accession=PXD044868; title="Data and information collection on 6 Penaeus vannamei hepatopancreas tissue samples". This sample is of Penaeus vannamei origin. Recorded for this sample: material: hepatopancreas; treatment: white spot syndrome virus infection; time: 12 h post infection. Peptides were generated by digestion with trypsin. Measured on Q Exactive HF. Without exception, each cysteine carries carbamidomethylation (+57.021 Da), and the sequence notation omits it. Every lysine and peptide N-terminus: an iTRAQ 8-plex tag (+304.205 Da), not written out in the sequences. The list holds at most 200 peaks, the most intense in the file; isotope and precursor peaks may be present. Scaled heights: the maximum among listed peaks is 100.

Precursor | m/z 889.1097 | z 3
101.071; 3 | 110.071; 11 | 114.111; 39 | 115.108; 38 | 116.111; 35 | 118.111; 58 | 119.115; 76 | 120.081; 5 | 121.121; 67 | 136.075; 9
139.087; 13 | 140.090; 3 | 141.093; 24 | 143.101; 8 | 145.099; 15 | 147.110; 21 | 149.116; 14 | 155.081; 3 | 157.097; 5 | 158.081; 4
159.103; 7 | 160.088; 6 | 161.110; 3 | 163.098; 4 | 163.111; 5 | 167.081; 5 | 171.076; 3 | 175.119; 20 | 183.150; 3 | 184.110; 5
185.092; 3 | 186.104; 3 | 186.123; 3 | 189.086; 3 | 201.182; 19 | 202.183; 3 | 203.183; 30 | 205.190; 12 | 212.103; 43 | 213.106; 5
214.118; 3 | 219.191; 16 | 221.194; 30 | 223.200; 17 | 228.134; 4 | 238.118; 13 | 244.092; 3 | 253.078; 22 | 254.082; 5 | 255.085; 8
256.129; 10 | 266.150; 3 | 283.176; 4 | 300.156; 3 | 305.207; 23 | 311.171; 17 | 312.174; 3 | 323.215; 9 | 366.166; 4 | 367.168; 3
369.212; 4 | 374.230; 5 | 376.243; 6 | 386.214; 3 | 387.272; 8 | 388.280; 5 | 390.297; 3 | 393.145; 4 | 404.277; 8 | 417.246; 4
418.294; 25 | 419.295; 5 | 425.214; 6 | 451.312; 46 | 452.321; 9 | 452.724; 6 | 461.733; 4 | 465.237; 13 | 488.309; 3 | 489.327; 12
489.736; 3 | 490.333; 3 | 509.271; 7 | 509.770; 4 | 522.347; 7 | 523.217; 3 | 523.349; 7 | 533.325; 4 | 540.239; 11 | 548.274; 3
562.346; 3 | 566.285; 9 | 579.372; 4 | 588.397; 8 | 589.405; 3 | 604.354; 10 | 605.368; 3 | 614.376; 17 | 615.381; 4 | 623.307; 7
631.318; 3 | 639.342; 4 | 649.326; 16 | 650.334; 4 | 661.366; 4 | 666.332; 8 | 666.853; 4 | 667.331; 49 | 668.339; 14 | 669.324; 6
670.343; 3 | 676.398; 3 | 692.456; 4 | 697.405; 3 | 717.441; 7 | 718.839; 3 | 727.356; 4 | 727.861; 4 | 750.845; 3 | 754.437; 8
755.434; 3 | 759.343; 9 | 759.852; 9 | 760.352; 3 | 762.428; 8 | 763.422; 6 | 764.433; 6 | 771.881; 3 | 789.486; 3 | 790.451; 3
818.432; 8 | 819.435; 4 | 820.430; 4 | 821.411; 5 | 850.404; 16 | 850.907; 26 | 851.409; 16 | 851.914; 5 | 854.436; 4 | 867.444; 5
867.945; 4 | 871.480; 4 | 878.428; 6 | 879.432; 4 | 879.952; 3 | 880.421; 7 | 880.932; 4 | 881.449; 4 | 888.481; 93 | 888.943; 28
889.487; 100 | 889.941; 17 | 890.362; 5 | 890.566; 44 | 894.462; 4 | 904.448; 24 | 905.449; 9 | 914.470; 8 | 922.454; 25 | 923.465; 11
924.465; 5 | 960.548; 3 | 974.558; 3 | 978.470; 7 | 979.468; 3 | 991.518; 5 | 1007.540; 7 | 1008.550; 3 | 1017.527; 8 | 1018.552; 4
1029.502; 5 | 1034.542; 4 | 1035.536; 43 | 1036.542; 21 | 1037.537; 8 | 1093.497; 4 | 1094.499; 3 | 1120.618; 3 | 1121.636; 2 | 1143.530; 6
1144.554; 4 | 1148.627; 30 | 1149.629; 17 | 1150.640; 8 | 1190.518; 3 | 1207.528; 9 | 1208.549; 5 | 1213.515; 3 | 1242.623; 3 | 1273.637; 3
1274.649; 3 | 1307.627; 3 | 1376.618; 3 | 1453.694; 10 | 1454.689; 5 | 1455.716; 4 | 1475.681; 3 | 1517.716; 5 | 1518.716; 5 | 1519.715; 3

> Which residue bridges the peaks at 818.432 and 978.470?
Here the gap is 160.038, a match for cysteine (C) with carbamidomethylation with its residue mass of 160.031.

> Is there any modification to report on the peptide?
Yes, modified as follows: oxidation on M16.

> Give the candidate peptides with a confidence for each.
{"CTTPGTLIPNVNDCGM[Oxidation]YK": "very high, 99%"}

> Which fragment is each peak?
114.111 is reporter ion, 115.108 is reporter ion, 116.111 is reporter ion, 118.111 is reporter ion, 119.115 is reporter ion, 121.121 is reporter ion, 136.075 is imm(Y), 238.118 is internal-TPG-H2O, 256.129 is internal-TPG, 311.171 is internal-PNV, 312.174 is internal-PNV isotope, 369.212 is internal-PGTL, 425.214 is internal-PNVN, 451.312 is y1, 465.237 is b1, 489.736 is y5++, 540.239 is internal-PNVND, 548.274 is b2-H2O, 566.285 is b2, 614.376 is y2, 615.381 is y2 isotope, 639.342 is a3, 649.326 is b3-H2O, 650.334 is b3-H2O isotope, 667.331 is b3, 668.339 is b3 isotope, 750.845 is y10-NH3++, 754.437 is y4-CH4SO, 755.434 is y4-CH4SO isotope, 759.343 is y10++, 818.432 is y4, 819.435 is y4 isotope, 821.411 is b5, 894.462 is a6, 904.448 is b6-H2O, 905.449 is b6-H2O isotope, 922.454 is b6, 923.465 is b6 isotope, 924.465 is b6 2nd isotope, 978.470 is y5, 979.468 is y5 isotope, 1007.540 is a7, 1008.550 is a7 isotope, 1017.527 is b7-H2O, 1035.536 is b7, 1036.542 is b7 isotope, 1037.537 is b7 2nd isotope, 1093.497 is y6, 1094.499 is y6 isotope, 1120.618 is a8, 1143.530 is y7-CH4SO, 1148.627 is b8, 1149.629 is b8 isotope, 1150.640 is b8 2nd isotope, 1190.518 is y7-NH3, 1207.528 is y7, 1453.694 is y10-CH4SO, 1454.689 is y10-CH4SO isotope, 1517.716 is y10, 1518.716 is y10 isotope, 1519.715 is y10 2nd isotope